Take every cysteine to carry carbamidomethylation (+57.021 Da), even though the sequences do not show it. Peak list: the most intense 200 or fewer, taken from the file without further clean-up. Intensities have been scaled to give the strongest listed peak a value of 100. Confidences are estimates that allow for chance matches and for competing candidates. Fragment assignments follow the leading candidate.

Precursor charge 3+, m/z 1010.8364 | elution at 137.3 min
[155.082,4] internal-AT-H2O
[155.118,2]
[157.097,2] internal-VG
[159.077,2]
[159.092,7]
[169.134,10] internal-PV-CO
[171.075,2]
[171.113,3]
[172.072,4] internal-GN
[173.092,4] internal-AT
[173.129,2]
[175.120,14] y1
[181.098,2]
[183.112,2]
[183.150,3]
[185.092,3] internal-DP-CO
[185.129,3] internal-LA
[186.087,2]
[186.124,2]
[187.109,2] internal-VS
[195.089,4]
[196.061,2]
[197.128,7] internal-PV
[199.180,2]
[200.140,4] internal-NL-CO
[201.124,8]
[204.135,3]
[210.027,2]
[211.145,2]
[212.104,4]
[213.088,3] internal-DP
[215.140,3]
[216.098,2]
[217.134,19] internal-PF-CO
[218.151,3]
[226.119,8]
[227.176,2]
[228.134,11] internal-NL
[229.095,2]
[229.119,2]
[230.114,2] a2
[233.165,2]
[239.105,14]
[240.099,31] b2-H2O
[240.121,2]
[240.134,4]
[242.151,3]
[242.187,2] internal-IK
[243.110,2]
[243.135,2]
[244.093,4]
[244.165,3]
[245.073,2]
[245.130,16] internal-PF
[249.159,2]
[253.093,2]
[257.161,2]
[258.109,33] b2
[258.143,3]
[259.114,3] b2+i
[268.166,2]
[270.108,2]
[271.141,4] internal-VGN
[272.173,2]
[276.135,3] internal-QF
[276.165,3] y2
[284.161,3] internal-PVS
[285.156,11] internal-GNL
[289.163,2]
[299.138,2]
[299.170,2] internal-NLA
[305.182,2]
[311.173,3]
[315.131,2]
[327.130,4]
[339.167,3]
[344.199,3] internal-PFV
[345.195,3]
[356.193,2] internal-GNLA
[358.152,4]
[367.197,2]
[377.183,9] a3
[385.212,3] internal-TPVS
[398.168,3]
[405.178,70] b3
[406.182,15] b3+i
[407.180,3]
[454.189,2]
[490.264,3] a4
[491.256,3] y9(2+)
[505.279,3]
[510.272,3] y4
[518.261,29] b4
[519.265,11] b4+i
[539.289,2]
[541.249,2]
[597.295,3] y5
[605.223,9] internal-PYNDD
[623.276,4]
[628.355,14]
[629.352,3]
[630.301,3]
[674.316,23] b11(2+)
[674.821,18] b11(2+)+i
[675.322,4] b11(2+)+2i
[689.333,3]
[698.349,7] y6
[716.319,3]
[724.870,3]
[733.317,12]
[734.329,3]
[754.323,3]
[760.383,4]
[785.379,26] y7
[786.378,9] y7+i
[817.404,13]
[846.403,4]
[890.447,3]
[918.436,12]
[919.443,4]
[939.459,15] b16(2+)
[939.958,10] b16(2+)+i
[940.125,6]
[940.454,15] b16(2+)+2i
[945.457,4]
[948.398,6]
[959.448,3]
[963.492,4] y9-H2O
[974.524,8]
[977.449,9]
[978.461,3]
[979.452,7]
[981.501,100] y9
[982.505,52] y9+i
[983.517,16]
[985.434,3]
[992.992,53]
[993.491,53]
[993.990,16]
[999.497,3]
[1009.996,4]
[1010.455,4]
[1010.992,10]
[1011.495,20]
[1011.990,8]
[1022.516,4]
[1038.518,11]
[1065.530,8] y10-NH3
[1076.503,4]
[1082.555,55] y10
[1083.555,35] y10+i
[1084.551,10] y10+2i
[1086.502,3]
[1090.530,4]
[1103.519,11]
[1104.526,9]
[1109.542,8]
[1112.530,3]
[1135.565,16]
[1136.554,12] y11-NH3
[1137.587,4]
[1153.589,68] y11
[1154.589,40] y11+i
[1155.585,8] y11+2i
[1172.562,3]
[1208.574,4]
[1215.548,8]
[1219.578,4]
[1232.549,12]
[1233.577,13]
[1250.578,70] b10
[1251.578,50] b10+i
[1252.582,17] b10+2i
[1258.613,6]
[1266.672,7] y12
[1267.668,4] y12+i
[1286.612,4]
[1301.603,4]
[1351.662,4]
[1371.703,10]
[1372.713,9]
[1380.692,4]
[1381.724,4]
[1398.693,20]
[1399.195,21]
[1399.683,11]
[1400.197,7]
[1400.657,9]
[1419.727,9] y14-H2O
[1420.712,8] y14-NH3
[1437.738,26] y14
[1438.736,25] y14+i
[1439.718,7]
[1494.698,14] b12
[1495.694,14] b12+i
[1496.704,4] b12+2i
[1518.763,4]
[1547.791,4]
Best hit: (+42.01)-SQFIKPYNDDPFVGNLATPVSTSSFTR
ID confidence: 0.99
Modified residues: acetylation on the N-terminus; Calculated mass: 3029.4771 Da; Precursor mass error: +3.4 ppm; Observed mass: 3029.487 Da; Order not shown by the fragments: S1-Q2, K5-D10, G14-N15, P19-V20, S24-F25

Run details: The protein sample was treated with trypsin for digestion. The instrument used was Q Exactive.